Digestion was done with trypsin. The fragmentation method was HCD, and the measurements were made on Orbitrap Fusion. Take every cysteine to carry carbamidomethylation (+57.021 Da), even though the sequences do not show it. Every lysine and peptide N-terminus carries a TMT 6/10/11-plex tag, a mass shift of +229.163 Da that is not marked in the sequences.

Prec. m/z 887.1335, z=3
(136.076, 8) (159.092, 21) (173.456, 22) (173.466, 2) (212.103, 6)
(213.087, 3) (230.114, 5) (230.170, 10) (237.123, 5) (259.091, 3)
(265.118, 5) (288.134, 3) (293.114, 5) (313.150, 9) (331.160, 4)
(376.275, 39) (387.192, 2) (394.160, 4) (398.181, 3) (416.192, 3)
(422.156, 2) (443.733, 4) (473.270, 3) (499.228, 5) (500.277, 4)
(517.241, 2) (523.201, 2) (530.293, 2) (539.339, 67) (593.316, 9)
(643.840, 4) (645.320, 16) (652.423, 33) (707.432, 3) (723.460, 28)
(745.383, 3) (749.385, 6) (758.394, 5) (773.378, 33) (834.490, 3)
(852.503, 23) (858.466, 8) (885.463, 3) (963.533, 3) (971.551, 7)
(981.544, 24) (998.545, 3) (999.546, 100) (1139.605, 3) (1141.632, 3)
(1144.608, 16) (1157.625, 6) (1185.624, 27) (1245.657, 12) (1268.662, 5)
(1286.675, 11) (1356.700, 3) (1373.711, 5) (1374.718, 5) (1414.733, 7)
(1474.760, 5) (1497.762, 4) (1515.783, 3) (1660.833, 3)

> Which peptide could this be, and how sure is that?
GWGDQLIWTQTYEEALYK
Certainty: near certain
Other candidates: nothing close

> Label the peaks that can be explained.
mz,ion
999.546,b7
539.339,y2
376.275,y1
773.378,b5
652.423,y3
723.460,y4
1185.624,b8
981.544,y6
852.503,y5
159.092,imm(W)
1144.608,y7
645.320,b4
1245.657,y8
1286.675,b9
230.170,whole tag
313.150,internal-TQT-H2O
136.076,imm(Y)
971.551,a7
1414.733,b10
1157.625,a8
212.103,internal-TQ-H2O
230.114,internal-TQ
1374.718,y9 isotope
1373.711,y9
237.123,internal-TY-CO
265.118,internal-TY
293.114,internal-YE
1268.662,b9-H2O
1474.760,y10
331.160,internal-TQT
1497.762,b11-H2O
394.160,internal-TYE
963.533,y6-H2O
1660.833,y11
259.091,internal-EE
288.134,internal-WT
473.270,b2
398.181,internal-WTQ-H2O
416.192,internal-WTQ
1356.700,y9-NH3
1515.783,b11
834.490,y5-H2O
745.383,a5
422.156,internal-YEE
517.241,internal-WTQT
530.293,b3
523.201,internal-TYEE

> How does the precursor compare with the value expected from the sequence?
The calculated m/z comes out at 887.1318, for an error of +1.9 ppm.

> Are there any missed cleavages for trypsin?
The peptide contains none.

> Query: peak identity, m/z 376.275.
Peak m/z 376.275 -> y1: the last residue (K), charge 1+.

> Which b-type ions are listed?
b2, b3, b4, b5, b7, b8, b9, b10 and b11.